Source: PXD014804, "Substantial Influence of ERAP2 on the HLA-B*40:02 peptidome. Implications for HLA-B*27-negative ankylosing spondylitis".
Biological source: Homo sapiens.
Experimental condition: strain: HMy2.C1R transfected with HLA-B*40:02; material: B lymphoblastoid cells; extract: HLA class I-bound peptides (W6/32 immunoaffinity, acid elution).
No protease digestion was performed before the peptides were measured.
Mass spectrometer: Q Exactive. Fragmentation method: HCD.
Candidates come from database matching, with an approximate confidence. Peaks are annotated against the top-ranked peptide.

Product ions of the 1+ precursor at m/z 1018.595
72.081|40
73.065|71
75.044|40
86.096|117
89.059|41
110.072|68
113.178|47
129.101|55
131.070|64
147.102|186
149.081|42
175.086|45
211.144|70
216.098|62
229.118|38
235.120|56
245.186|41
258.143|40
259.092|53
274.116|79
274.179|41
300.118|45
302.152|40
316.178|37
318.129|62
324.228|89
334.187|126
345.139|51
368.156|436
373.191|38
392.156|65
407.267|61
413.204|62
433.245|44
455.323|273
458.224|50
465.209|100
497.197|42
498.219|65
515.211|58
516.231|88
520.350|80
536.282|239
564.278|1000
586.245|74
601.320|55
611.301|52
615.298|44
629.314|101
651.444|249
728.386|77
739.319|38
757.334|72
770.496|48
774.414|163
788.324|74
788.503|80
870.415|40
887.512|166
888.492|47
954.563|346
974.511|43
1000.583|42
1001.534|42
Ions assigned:
- y2, 245.186
- y4, 455.323
- y6, 651.444
- y7, 788.503
- b3, 368.156
- b4, 465.209
- b5, 564.278
- b7, 774.414
- a5, 536.282
- p-H2O, 1000.583
- internal-PI, 211.144
- internal-HP, 235.120
- internal-PII, 324.228
- internal-HPV, 334.187
- internal-PVPI, 407.267
- internal-PVPII, 520.350
- imm. V, 72.081
- imm. L/I, 86.096
- imm. H, 110.072
Ranked matches:
1. TEHPVPIIL: 0.99
Chemical formula: C48H79N11O13
Calculated mass: 1017.5859 Da
Matched intensity: 53%
Bonds covered: 5 of 8
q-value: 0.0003
Species: Homo sapiens